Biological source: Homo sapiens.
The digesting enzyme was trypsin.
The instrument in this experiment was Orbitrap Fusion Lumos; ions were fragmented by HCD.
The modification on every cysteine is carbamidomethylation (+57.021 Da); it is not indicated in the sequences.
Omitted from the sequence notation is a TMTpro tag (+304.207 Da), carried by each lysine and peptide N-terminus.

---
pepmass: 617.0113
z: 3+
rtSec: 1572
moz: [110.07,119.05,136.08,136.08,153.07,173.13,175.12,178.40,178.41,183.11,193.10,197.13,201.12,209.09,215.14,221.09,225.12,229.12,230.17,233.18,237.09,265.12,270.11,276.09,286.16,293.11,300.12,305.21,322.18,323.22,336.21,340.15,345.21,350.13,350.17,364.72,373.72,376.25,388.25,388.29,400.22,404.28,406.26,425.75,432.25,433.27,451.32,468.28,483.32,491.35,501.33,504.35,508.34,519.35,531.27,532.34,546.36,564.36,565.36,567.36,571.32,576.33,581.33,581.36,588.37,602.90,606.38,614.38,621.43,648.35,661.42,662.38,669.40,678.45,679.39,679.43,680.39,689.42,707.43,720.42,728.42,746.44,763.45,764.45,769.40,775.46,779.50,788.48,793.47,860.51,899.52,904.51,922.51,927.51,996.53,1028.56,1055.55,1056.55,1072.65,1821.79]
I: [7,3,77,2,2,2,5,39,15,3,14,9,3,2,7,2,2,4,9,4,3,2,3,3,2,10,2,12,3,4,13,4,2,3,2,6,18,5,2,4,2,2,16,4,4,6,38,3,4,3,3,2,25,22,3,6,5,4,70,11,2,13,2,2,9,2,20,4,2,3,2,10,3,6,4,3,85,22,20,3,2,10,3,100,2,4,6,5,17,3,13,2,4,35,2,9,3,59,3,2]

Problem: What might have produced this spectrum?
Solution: TLSTGYEIDGGK
ID confidence: high
Lower-ranked matches: none found

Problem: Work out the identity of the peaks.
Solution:
| m/z | ion |
|---|---|
| 136.08 | Y immonium |
| 173.13 | internal LS-CO |
| 183.11 | internal LS-H2O |
| 193.10 | internal GY-CO |
| 201.12 | internal LS |
| 221.09 | internal GY |
| 229.12 | internal ID |
| 265.12 | internal YE-CO |
| 293.11 | internal YE |
| 305.21 | intact tag |
| 350.13 | internal GYE |
| 406.26 | b1 |
| 451.32 | y1 |
| 491.35 | a2 |
| 501.33 | b2-H2O |
| 508.34 | y2 |
| 519.35 | b2 |
| 565.36 | y3 |
| 588.37 | b3-H2O |
| 606.38 | b3 |
| 662.38 | y4-H2O |
| 679.43 | a4 |
| 680.39 | y4 |
| 689.42 | b4-H2O |
| 707.43 | b4 |
| 746.44 | b5-H2O |
| 764.45 | b5 |
| 775.46 | y5-H2O |
| 793.47 | y5 |
| 899.52 | a6 |
| 904.51 | y6-H2O |
| 922.51 | y6 |
| 927.51 | b6 |
| 1028.56 | a7 |
| 1056.55 | b7 |

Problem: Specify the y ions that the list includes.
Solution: y1, y2, y3, y4, y5 and y6.

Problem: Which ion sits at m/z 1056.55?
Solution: m/z 1056.55 corresponds to b7, i.e. the first 7 residues (TLSTGYE), charge 1+.

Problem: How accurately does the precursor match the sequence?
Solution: Against the calculated m/z of 617.0115, the error is -0.3 ppm.

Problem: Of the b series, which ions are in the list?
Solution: b1, b2, b3, b4, b5, b6 and b7.